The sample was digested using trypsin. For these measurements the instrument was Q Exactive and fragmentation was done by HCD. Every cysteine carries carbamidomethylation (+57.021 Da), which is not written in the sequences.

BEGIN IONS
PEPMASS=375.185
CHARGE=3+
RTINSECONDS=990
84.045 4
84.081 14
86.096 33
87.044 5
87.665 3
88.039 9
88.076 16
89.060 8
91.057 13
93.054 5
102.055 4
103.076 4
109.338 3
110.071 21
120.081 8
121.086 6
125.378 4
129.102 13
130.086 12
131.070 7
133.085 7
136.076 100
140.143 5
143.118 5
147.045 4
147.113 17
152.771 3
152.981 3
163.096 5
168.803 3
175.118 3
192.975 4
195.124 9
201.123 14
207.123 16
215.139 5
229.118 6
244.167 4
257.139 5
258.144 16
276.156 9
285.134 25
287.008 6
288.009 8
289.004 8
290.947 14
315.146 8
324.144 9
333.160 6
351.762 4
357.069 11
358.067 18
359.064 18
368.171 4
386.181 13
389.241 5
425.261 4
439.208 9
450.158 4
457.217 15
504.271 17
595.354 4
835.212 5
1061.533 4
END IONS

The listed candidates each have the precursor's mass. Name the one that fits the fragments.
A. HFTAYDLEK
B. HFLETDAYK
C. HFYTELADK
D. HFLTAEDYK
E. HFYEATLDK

A, that is, HFTAYDLEK.

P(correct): 99%
Peak assignments:
y1 +K	147.113
y2 +E	276.156
y3 +L	389.241
y3^2+	195.124
y4 +D	504.271
b2 +HF	285.134
b3 +T	386.181
b4 +A	457.217
b4^2+	229.118
y1-H2O	129.102
y1-NH3	130.086
y2-H2O	258.144
b3-H2O	368.171
b4-H2O	439.208
a2	257.139
imm E-H2O	84.045
imm K-NH3	84.081
imm L/I	86.096
imm D	88.039
imm E	102.055
imm H	110.071
imm F	120.081
imm Y	136.076